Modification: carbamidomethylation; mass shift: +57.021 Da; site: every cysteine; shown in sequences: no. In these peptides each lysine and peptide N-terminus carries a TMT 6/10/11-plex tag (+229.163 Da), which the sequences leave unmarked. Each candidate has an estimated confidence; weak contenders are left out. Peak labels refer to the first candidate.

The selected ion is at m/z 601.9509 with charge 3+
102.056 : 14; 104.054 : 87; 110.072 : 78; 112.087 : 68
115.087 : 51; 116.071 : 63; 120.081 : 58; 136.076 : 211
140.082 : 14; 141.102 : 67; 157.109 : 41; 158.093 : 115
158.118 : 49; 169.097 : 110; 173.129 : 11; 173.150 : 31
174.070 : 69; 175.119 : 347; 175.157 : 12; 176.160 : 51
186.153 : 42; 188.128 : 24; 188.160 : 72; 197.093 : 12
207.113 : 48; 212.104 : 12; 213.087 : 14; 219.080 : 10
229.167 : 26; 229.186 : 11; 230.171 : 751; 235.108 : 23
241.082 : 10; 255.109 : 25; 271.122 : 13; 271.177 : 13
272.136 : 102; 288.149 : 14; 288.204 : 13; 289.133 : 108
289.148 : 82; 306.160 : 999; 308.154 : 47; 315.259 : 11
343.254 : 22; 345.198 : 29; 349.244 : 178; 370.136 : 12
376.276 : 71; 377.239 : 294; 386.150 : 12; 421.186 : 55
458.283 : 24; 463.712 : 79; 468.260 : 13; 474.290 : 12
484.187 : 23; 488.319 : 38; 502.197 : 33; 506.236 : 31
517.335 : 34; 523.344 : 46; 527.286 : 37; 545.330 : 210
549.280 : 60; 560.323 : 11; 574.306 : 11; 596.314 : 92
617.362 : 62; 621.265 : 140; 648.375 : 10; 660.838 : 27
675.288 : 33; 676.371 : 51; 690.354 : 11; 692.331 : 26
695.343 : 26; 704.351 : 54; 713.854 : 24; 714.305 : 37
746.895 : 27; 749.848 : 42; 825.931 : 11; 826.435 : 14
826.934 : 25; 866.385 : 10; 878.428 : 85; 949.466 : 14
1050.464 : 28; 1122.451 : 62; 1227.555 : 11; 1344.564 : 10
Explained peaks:
- 175.119: y1
- 306.160: y2
- 421.186: y3
- 289.148: y4 2+
- 463.712: y7 2+
- 714.305: y12 2+
- 377.239: b1
- 474.290: b2
- 545.330: b3
- 676.371: b4
- 878.428: b6
- 949.466: b7
- 1227.555: b9
- 692.331: b10 2+
- 749.848: b11 2+
- 157.109: y1-H2O
- 158.093: y1-NH3
- 288.149: y2-H2O
- 289.133: y2-NH3
- 675.288: y5-NH3
- 349.244: a1
- 517.335: a3
- 648.375: a4
- 141.102: int(PA-CO)
- 169.097: int(PA)
- 207.113: int(AY-CO)
- 219.080: int(MS)
- 235.108: int(AY)
- 272.136: int(DR)
- 502.197: int(PAMSD)
- 506.236: int(AYDR)
- 104.054: M immonium
- 112.087: R-NH3 immonium
- 120.081: F immonium
- 136.076: Y immonium
- 230.171: intact tag
Ranked matches:
1. FPAMSDAYDRDMR 0.99
Mods: only the fixed ones; Molecular formula: C74[13C]4H119N20[15N]O24S2; Calculated monoisotopic mass: 1802.8283 Da; Explained intensity: 71%; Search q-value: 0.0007; Neutral mass: 1802.831 Da

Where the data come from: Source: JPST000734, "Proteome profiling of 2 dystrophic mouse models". Organism of origin: Mus musculus. The sample: strain: C57BL/6 background; material: tibialis anterior muscle; health: mixed: healthy and Duchenne muscular dystrophy models; multiplexed genotypes: wild type, mdx, mdx52 (3 mice each); fraction: IEF fraction 41. For digestion, trypsin was used. Fragmentation: HCD; instrument: Q Exactive.